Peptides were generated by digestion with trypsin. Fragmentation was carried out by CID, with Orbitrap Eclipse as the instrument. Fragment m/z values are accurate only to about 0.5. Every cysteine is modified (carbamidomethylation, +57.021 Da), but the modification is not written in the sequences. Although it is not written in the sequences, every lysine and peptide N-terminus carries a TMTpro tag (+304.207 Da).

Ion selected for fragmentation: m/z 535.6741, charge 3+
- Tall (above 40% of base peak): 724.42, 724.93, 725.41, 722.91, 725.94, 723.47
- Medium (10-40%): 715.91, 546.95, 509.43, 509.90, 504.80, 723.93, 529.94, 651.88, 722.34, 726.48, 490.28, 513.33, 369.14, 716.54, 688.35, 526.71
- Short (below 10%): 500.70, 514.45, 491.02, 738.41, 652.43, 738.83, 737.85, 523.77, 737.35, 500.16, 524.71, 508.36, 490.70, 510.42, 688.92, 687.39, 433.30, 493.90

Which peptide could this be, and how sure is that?
KQNLPIQR
Chance of being right: 0.99

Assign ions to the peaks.
433.30 → b2^2
490.28 → b3^2
513.33 → y4
529.94 → precursor-18^3
546.95 → b4^2
651.88 → b6^2
715.91 → b7^2

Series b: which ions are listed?
b2, b3, b4, b6 and b7.

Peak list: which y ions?
y4.